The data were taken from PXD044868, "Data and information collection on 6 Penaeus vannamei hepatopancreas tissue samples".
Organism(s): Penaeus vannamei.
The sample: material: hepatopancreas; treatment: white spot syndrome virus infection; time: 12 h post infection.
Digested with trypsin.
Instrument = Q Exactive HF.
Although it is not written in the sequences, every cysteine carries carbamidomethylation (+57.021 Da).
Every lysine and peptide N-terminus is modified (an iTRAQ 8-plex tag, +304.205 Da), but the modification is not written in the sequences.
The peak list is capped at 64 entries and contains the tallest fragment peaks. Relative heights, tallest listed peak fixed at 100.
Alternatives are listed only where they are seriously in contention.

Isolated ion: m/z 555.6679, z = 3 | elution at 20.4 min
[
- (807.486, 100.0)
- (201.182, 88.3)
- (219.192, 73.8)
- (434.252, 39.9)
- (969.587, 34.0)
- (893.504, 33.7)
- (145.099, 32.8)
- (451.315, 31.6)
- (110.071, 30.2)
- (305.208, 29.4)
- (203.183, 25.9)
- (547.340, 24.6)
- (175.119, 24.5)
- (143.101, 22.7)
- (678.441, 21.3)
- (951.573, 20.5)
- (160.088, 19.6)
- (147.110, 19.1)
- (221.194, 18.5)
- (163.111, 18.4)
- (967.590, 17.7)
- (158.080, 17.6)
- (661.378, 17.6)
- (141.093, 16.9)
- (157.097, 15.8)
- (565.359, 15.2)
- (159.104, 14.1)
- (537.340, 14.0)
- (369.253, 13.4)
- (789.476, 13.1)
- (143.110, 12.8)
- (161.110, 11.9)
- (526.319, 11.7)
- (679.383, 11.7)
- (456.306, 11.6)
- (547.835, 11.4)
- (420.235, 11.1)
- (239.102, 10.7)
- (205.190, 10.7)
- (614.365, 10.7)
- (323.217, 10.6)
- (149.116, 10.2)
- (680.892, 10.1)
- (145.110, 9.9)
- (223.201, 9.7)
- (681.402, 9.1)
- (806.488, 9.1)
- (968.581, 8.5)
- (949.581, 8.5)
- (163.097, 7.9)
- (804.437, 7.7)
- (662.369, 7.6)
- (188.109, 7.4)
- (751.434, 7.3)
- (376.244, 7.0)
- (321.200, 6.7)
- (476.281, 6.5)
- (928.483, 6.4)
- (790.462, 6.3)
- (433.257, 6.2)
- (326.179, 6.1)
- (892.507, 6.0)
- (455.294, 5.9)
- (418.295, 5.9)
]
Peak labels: 175.119 y1 | 326.179 y3-NH3 | 369.253 b1 2+ | 526.319 b4 2+ | 614.365 y6 | 928.483 y9
Call: KAQDLGTPAR
Chance of being right: 0.30